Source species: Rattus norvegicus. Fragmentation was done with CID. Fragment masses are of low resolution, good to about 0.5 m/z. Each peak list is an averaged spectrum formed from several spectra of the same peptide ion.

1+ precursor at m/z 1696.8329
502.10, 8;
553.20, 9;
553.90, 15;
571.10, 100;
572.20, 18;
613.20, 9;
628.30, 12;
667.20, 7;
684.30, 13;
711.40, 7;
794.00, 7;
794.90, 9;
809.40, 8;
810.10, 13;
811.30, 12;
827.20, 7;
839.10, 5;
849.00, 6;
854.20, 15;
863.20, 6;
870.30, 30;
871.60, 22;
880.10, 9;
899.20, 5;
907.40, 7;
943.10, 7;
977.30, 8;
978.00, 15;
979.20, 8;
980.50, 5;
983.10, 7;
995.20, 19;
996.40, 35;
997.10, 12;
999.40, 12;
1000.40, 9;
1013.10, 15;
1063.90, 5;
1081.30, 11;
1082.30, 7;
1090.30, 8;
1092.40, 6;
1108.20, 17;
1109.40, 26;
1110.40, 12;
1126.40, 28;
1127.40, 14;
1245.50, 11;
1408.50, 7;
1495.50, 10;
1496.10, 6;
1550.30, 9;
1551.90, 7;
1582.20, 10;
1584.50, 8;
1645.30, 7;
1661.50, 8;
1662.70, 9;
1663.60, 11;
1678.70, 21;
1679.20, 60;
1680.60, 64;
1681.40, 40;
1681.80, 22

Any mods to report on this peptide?
No reportable modification.

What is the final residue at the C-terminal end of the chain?
Lysine, i.e. K.

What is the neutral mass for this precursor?
1695.826 Da = 1 × (m/z − 1.00728).

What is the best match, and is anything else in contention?
NSSYFVEWIPNNVK, 99%

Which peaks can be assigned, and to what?
y5-H2O = 553.20; y5 = 571.10; y5 isotope = 572.20; y6 = 684.30; b7 = 827.20; y7 = 870.30; b8-H2O = 995.20; y8 = 999.40; y8 isotope = 1000.40; b9 = 1126.40; b9 isotope = 1127.40; y10 = 1245.50; y11 = 1408.50; y12 = 1495.50; parent-H2O = 1678.70

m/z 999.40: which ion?
Peak m/z 999.40 -> y8: the last 8 residues (EWIPNNVK), charge 1+.

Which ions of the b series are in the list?
b7 and b9.

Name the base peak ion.
The signal at m/z 571.10 is annotated y5: the last 5 residues (PNNVK), charge 1+.